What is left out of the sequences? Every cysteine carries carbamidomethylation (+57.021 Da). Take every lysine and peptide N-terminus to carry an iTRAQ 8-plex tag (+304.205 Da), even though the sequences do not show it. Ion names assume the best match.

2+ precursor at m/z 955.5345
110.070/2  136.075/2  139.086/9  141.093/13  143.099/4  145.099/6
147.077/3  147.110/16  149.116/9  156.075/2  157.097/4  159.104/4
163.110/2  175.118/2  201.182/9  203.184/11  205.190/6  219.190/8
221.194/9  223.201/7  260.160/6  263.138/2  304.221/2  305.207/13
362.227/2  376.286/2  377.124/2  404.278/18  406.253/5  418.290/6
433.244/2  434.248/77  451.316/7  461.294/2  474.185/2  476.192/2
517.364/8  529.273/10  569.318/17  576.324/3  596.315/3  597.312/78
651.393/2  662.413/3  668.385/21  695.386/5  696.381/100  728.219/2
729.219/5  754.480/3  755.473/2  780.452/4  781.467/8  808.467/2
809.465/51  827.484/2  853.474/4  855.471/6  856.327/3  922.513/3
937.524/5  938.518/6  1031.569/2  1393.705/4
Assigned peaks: {"y_1 +K": 451.32, "y_3 +AE": 651.39, "y_10": 1393.71, "b_1 +V": 404.28, "b_2 +L": 517.36, "b_7": 1031.57, "y_8-H2O^2": 596.32, "a_1": 376.29}
Likeliest peptide: VLPSSQDVEAEK - 0.55
Neutral mass: 1909.054 Da

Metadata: organism=Penaeus vannamei. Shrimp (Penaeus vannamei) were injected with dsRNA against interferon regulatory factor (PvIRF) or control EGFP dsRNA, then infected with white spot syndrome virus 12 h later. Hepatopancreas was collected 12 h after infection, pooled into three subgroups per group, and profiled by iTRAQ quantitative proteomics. Experimental condition: material: hepatopancreas; treatment: white spot syndrome virus infection; time: 12 h post infection. Protease for the digest: trypsin. The instrument in this experiment was Q Exactive HF.